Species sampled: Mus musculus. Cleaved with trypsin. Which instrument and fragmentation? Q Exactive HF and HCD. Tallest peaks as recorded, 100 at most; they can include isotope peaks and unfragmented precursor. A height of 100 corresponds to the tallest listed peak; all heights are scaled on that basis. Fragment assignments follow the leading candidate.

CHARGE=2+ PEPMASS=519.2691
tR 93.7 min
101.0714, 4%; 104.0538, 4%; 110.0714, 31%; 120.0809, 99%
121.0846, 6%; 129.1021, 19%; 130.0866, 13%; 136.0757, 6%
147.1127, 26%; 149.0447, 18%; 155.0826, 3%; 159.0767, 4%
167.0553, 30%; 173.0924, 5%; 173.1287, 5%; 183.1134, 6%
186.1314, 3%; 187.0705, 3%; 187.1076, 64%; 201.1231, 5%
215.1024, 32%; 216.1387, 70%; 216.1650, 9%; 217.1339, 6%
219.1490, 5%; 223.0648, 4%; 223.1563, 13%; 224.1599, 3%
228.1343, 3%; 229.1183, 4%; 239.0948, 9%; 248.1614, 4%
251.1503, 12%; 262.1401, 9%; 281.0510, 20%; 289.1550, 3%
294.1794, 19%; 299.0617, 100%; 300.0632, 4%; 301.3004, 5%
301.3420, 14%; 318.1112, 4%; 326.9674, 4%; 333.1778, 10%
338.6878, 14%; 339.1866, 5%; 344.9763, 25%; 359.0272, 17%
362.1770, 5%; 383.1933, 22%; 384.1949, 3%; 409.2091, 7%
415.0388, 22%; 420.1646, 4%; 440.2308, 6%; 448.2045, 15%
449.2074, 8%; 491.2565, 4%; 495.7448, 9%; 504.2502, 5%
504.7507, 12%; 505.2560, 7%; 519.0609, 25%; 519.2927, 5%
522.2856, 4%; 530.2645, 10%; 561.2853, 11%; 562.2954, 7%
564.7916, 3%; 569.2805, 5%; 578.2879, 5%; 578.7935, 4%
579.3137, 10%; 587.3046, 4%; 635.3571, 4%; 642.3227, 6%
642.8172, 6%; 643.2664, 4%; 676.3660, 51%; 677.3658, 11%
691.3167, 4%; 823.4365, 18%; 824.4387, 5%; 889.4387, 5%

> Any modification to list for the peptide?
No modification to report.

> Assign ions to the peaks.
y1 +K at 147.1127 | y2 +F at 294.1794 | y3 +D at 409.2091 | y4 +I at 522.2856 | y5 +G at 579.3137 | y6 +P at 676.3660 | y6²⁺ at 338.6878 | y7 +F at 823.4365 | b2 +DV at 215.1024 | b3 +F at 362.1770 | y1-H2O at 129.1021 | y1-NH3 at 130.0866 | y5-NH3 at 562.2954 | a2 at 187.1076 | PGID internal at 383.1933 | PGIDF internal at 530.2645 | imm F at 120.0809 | imm F M+1 at 121.0846 | y6²⁺ M+1 at 339.1866 | PGID internal M+1 at 384.1949 | y6 M+1 at 677.3658 | y7 M+1 at 824.4387

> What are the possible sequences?
DVFPGIDFK
Confidence: 99%

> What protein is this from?
Cytoplasmic dynein 2 heavy chain 1 (Dync2h1, Q45VK7), residues 1924 to 1932.